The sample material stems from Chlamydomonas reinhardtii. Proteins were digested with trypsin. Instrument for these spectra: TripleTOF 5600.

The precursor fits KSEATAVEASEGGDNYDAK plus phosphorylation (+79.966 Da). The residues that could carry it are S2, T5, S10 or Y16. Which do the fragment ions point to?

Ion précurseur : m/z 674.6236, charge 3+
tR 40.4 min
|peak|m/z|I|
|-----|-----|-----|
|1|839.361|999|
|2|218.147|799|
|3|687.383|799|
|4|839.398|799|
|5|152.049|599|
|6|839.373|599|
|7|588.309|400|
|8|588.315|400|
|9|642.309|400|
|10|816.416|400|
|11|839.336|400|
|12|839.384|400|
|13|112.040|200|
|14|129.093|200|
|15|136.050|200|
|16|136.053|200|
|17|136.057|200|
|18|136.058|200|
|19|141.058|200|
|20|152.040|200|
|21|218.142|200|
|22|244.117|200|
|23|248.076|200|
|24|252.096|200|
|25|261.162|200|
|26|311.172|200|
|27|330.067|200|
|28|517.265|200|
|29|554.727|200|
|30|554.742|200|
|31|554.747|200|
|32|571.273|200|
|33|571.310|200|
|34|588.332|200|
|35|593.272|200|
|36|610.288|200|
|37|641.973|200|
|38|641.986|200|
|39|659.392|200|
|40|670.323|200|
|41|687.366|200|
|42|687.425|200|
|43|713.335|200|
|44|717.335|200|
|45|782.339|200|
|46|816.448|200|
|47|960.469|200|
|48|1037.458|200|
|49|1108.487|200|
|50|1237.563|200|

With the modification on S10 there is a fit to b5 at 517.265, b6 at 588.309 and b8 at 816.416; with it on T5 there is not. y5 at 610.288, y7 at 782.339 and y8 at 839.361: consistent with S10, not with Y16. For b6 at 588.309, b8 at 816.416 and y16++ at 839.336, S10 gives a match and placement on S2 gives none. Site = S10; peptide = KSEATAVEAS[Phospho]EGGDNYDAK.

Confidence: 99%
Ions assigned: 218.147: y2, 517.265: b5, 554.727: y11-H3PO4++, 571.273: b6-NH3, 588.309: b6, 593.272: y5-NH3, 610.288: y5, 641.973: parent-H3PO4+++, 642.309: parent-H3PO4+++ isotope, 687.366: b7, 782.339: y7, 816.416: b8, 839.336: y16++, 839.361: y8